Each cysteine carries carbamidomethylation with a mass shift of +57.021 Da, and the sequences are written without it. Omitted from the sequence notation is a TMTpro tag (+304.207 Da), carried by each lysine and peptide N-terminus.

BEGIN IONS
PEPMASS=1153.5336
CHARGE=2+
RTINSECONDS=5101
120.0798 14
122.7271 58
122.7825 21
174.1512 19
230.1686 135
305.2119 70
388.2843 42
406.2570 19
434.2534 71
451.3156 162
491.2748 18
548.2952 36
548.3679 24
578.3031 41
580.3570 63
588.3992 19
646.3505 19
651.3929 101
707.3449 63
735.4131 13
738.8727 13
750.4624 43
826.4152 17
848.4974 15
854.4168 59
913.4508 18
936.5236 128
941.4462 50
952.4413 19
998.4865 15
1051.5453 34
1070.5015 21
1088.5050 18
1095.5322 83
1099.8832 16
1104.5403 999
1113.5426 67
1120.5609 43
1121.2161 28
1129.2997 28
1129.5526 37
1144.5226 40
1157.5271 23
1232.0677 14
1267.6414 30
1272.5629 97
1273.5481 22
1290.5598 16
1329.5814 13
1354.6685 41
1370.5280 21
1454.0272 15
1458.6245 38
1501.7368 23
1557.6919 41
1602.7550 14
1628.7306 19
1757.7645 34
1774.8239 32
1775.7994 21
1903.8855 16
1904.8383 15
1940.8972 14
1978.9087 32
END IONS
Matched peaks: y1 at 451.3156 | y2 at 580.3570 | y3 at 651.3929 | y4 at 750.4624 | y6 at 936.5236 | y7 at 1051.5453 | b1 at 434.2534 | b2 at 491.2748 | b3 at 578.3031 | b4 at 707.3449 | b5 at 854.4168 | b6 at 941.4462 | b7 at 1088.5050 | b9 at 1370.5280 | y8-H3PO4 at 1120.5609 | y9-H3PO4 at 1267.6414 | y10-H3PO4 at 1354.6685 | y11-H3PO4 at 1501.7368 | y14-H3PO4 at 1774.8239 | b7-H2O at 1070.5015 | b8-H3PO4 at 1157.5271 | b9-H3PO4 at 1272.5629 | b10-H3PO4 at 1329.5814 | b11-H3PO4 at 1458.6245 | b12-H3PO4 at 1557.6919 | b13-H3PO4 at 1628.7306 | b14-H3PO4 at 1757.7645 | a1 at 406.2570 | a5 at 826.4152 | a6 at 913.4508 | prec-H3PO4²⁺ at 1104.5403 | prec-H2O²⁺ at 1144.5226 | imm F at 120.0798 | whole tag at 305.2119
Ranked matches: {"EGSEFSFS[Phospho]DGEVAEK": 0.99}
Mods: phosphorylation on S8
Precursor mass error: -5.3 ppm
Explained intensity: 74%
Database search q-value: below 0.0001
From protein: Serine/threonine-protein kinase RIO2 (RIOK2, Q9BVS4)
Position in protein: 330-344
Observed mass: 2305.053 Da

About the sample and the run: Species in the dataset: Homo sapiens and Bos taurus. Proteolytic enzyme: trypsin. Spectra from Orbitrap Ascend, fragmentation method HCD.